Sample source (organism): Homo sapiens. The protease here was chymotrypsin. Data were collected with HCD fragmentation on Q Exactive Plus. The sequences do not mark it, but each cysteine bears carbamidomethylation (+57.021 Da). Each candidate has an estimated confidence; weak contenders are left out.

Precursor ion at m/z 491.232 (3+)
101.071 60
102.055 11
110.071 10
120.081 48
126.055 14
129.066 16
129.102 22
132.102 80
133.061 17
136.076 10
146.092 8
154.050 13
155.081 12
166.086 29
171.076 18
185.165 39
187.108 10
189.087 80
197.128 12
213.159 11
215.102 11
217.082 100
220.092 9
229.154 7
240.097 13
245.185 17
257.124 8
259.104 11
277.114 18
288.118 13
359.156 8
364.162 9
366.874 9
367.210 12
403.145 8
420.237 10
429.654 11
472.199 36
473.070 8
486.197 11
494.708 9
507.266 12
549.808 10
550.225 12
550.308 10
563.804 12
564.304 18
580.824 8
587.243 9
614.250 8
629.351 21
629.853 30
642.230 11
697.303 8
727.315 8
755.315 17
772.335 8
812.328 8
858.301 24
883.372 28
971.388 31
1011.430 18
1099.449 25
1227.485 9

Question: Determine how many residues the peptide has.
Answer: Residue count: 13.

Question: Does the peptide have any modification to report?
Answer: Negative.

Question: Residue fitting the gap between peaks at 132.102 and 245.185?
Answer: The interval measures 113.083 and matches leucine or isoleucine (L/I), residue mass 113.084.

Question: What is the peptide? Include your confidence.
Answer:
#1 SEADASHCIQQIL: confident

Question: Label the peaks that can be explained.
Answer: 101.071 = imm(Q) | 102.055 = imm(E) | 110.071 = imm(H) | 132.102 = y1 | 189.087 = a2 | 217.082 = b2 | 245.185 = y2 | 288.118 = b3 | 403.145 = b4 | 429.654 = b8++ | 486.197 = b9++ | 550.225 = b10++ | 614.250 = b11++ | 858.301 = b8 | 971.388 = b9 | 1099.449 = b10

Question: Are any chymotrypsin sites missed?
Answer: Zero missed sites.

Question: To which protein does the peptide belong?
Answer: Calcium/calmodulin-dependent protein kinase type II subunit beta (CAMK2B, Q13554), residues 109 to 121; the same sequence is also encoded elsewhere (other genes: 2).